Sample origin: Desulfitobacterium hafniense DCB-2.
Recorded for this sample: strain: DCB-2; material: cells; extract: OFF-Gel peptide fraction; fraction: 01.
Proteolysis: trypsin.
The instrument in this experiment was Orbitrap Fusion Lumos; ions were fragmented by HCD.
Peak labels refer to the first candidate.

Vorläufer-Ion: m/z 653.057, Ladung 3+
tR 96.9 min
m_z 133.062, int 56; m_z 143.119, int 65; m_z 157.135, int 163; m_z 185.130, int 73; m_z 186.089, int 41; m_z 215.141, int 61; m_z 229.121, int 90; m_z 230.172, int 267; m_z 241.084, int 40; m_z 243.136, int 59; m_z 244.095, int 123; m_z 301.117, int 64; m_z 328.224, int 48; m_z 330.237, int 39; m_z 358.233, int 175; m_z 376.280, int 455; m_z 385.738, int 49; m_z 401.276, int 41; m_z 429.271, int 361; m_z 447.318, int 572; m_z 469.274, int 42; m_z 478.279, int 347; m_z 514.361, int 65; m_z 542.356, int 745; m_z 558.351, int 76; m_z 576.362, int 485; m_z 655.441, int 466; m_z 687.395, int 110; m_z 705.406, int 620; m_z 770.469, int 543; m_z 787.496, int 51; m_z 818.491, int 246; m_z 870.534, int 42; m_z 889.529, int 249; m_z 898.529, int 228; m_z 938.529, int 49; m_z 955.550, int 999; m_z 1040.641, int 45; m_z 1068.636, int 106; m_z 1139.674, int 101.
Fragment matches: 376.280 y1 +K(+229.16), 447.318 y2 +A, 576.362 y3 +E, 705.406 y4 +E, 818.491 y5 +I, 889.529 y6 +A, 358.233 b1 +(+229.16)-Q, 429.271 b2 +A, 542.356 b3 +L, 655.441 b4 +L, 770.469 b5 +D, 898.529 b6 +Q, 955.550 b7 +G, 1068.636 b8 +I, 1139.674 b9 +A, 558.351 y3-H2O, 687.395 y4-H2O, 938.529 b7-NH3, 330.237 a1, 401.276 a2, 514.361 a3, 870.534 a6, 1040.641 a8, 157.135 int AL-CO, 185.130 int AL, 186.089 int QG, 215.141 int IE-CO, 229.121 int LD, 243.136 int IE, 244.095 int DQ, 301.117 int DQG, 230.172 tag ion
Match: (+229.16)-QALLDQGIAIEEAK(+229.16)
Confidence: confident
Modifications: a TMT 6/10/11-plex tag on the N-terminus and a TMT 6/10/11-plex tag on K14
Formula: C81[13C]8H151N19[15N]2O27
Calculated mass: 1956.1297 Da
Share of listed intensity explained: 92%
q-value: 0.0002
From protein: Probable transcriptional regulatory protein Dhaf_3629 (Dhaf_3629, B8FQV9)
Residues: 187-200
Protein's organism: Desulfitobacterium hafniense
Order not shown by the fragments: none